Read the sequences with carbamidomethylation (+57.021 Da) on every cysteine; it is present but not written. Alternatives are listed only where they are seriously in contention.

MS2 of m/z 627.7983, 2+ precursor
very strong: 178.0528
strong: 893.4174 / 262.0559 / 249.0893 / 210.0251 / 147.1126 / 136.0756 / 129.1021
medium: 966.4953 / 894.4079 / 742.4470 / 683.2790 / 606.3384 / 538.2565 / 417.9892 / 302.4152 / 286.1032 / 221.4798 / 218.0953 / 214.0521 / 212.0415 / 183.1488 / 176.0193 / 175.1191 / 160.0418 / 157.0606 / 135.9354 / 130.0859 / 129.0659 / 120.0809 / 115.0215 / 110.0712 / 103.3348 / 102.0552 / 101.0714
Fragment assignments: 147.1126 = y1 | 683.2790 = y6 | 893.4174 = y8 | 249.0893 = b2 | 129.1021 = y1-H2O | 130.0859 = y1-NH3
Leading candidate: TM(ox)IPLGSCTMK (fairly high)
Chemical formula: C51H91N13O17S3
Calculated mass: 1253.5818 Da
Mass error: +0.2 ppm
Intensity explained: 28%
Cleavages seen: 4 of 10
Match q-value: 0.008

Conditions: Enzymatic digestion was performed using trypsin. For these measurements the instrument was Orbitrap Fusion. Note that fragments of known charge are reported as if singly charged.